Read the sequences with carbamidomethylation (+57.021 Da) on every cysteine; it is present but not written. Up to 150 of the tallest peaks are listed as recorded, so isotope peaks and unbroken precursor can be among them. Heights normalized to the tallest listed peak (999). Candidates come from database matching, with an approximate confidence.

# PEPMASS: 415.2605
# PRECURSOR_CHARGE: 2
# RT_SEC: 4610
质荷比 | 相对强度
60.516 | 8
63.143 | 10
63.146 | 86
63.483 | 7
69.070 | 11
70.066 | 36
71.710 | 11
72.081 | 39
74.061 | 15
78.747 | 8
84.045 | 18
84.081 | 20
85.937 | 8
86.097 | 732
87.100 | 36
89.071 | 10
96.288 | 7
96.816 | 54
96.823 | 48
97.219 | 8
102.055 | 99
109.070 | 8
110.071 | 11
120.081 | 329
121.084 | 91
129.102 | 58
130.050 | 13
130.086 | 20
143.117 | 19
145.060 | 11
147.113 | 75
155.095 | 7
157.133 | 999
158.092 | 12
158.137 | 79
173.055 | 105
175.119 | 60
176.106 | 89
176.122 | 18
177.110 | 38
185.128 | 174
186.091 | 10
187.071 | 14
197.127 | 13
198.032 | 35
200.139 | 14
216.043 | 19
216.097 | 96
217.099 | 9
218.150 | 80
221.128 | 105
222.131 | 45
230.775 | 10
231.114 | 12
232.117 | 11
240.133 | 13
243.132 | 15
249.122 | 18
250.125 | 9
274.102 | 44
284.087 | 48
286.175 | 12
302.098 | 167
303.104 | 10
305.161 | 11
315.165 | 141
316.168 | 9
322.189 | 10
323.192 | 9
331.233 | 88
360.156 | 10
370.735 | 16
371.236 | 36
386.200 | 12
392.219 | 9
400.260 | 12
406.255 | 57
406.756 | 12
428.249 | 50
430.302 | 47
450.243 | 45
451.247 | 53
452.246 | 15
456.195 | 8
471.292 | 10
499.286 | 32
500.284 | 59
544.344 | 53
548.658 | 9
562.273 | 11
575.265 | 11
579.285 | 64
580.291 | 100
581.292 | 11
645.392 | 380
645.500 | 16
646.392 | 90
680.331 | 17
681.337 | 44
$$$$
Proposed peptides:
* AITNVLAK | confident
Formula: C37H68N10O11 | Share of listed intensity explained: 59% | Neutral mass: 828.506 Da | Cleavage: one end was not made by the enzyme | Stretches of unproven order: A1-I2
Peak annotations: a(2) 157.13; imm L/I 86.10; y(6) 645.39; b(2) 185.13; TNV internal 315.17; TN internal 216.10; y(6) iso1 646.39; y(3) 331.23; y(2) 218.15; a(2) iso1 158.14; y(1) 147.11; y(1)-H2O 129.10; precursor-H2O(2+) 406.26; y(5) 544.34; ITNV internal 428.25; y(4) 430.30; imm V 72.08; imm L/I iso1 87.10; b(5) 499.29; imm K-NH3 84.08; y(1)-NH3 130.09; y(7)-H2O(2+) 370.74; imm T 74.06; y(2)-H2O 200.14; b(3) 286.18; precursor-H2O(2+) iso1 406.76; a(5) 471.29; TN internal iso1 217.10; TNV internal iso1 316.17

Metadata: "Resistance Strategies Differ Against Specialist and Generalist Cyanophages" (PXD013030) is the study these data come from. Sample details: organism: Synechococcus; treatment: cyanophage infection. Protease used: trypsin. Spectra were acquired by HCD fragmentation; the instrument was Q Exactive.